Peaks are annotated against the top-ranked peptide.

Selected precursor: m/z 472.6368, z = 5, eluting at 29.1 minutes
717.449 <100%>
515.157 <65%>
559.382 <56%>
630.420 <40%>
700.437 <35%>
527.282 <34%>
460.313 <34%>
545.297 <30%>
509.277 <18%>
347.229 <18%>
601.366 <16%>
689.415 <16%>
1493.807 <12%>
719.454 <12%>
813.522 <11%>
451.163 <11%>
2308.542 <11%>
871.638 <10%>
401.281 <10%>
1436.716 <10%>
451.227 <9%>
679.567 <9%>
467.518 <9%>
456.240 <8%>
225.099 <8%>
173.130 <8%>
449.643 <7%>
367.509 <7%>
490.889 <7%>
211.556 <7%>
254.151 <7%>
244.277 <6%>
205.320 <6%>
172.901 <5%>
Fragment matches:
601.366	y5
700.437	y6 +V
813.522	y7 +L
515.157	b4
225.099	a2
ID: DHM[Oxidation]DMPSLHSLEHLVAEIIR
Assignment confidence: probable
Close rivals: nothing close
Error: +0.7 ppm
Intensity explained: 21%
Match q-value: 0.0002
Protein match: S-ribosylhomocysteine lyase (luxS, O24931)
Measured neutral mass: 2358.148 Da

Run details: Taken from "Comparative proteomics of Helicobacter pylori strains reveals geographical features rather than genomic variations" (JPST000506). The sample: organism: Helicobacter pylori. The proteins were cleaved with trypsin.